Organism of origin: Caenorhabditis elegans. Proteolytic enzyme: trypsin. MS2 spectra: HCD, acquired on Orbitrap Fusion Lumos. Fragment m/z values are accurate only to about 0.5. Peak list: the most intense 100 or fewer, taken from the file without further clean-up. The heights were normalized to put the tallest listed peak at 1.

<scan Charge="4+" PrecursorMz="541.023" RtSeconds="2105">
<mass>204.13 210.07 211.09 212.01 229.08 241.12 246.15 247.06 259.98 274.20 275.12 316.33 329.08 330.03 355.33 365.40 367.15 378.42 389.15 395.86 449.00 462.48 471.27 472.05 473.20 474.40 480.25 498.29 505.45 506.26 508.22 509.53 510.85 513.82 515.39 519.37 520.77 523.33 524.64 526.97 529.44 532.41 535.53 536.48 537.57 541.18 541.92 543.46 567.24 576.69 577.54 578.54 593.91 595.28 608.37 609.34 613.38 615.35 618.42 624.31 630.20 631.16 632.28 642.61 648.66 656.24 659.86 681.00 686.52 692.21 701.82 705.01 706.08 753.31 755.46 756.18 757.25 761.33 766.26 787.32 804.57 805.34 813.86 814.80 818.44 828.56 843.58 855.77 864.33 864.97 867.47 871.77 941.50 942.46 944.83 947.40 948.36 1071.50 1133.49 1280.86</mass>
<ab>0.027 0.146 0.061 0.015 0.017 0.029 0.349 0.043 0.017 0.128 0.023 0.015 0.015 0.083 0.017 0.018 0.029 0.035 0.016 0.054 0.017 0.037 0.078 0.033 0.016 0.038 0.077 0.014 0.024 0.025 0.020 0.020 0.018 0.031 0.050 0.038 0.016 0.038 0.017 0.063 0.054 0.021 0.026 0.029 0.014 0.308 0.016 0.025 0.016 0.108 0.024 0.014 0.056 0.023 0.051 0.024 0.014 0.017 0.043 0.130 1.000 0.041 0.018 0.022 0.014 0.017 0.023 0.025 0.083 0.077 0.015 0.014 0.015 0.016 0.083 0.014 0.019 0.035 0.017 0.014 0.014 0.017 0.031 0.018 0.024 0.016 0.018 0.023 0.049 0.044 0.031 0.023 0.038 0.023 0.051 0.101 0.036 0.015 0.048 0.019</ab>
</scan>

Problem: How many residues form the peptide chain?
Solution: Residues: 16.

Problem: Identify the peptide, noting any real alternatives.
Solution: SWC[Carbamidomethyl]TLRTWEWFKLYGK [near certain, 99%]

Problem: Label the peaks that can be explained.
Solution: y2 204.13, a2 246.15, b2 274.20, y3 367.15, y4 480.25, y13^3 576.69, y5 608.37, y5+i 609.34, y14^3 or b5-H2O 630.20, y6 755.46, y12^2 813.86, y7 941.50, y7+i 942.46

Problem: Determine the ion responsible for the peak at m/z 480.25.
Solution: You are looking at y4 at m/z 480.25, which corresponds to the last 4 residues (LYGK), charge 1+.

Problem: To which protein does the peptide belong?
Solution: Myosin-4 (unc-54, P02566), residues 829 to 844.